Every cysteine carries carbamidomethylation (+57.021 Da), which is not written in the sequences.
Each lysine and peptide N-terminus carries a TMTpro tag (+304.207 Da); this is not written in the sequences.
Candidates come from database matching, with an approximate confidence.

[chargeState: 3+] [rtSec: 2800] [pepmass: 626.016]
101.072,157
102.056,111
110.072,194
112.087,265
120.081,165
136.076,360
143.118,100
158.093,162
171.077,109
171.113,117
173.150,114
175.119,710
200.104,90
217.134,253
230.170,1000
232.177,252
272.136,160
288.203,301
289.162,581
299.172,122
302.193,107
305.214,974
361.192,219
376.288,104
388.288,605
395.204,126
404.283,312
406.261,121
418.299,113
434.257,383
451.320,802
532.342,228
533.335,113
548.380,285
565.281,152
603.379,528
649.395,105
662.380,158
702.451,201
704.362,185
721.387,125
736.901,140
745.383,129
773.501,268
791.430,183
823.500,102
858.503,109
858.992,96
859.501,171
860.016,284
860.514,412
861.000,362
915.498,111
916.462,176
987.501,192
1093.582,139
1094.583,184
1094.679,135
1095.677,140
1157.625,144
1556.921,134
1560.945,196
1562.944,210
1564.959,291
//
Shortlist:
#1 VQAVAVAPDRFENR | 0.99
Modified residues: only the fixed ones; Chemical formula: C76[13C]7H135N23[15N]2O24; Calculated monoisotopic mass: 1875.0287 Da; Intensity explained: 32%; Bond coverage: 7 of 13; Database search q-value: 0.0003; Residues whose order the peaks leave open: A5-D9, R10-E12
Peaks accounted for: {"whole tag": 305.214, "y1": 175.119, "y2": 289.162, "b3": 603.379, "b1": 404.283, "immonium R-17": 112.087, "b2": 532.342, "y5^2+": 361.192, "b4": 702.451, "immonium F": 120.081, "y1-17": 158.093, "y2-17": 272.136, "immonium Q": 101.072, "internal QAV": 299.172, "immonium E": 102.056, "a1": 376.288}

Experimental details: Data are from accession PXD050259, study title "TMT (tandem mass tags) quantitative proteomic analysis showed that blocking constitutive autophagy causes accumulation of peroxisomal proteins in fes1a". The sample comes from Arabidopsis thaliana. Experimental condition: material: seedlings; medium: MS solid medium. The protease used was trypsin. Acquired on Q Exactive HF with HCD.